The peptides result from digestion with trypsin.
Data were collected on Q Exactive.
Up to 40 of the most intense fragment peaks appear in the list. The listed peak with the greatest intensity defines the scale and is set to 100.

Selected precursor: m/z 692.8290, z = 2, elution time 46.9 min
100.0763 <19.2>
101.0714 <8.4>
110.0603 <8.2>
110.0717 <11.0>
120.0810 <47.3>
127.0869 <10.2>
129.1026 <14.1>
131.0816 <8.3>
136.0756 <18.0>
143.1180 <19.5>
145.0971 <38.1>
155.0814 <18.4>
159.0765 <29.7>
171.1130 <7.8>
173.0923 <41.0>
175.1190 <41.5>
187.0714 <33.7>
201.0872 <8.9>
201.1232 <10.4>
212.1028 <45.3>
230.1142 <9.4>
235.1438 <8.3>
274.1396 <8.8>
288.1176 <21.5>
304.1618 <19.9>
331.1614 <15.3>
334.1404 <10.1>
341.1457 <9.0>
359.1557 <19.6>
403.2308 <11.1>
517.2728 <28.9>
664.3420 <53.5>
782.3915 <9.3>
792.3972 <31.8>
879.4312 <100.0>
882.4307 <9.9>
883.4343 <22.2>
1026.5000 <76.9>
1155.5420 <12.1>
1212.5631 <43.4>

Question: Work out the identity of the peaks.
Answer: 879.4312 = y7 | 1026.5000 = y8 | 664.3420 = y5 | 120.0810 = immonium F | 212.1028 = b3-H2O | 1212.5631 = y10 | 175.1190 = y1 | 173.0923 = b2 | 145.0971 = a2 | 187.0714 = internal-GE | 792.3972 = y6 | 159.0765 = internal-TG | 517.2728 = y4 | 288.1176 = internal-TGE | 304.1618 = y2 | 359.1557 = b4 | 155.0814 = b2-H2O | 331.1614 = a4 | 1155.5420 = y9 | 403.2308 = y3 | 334.1404 = internal-GEF | 230.1142 = b3 | 341.1457 = b4-H2O | 101.0714 = immonium Q | 131.0816 = internal-TG-CO

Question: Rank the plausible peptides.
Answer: ATGEFSQFNVER
Conf.: high, 99%

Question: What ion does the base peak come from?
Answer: The ion y7 gives the peak at m/z 879.4312; it corresponds to the last 7 residues (SQFNVER), charge 1+.

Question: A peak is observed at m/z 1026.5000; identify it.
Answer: m/z: 1026.5000 | Ion: y8 | Description: the last 8 residues (FSQFNVER), charge 1+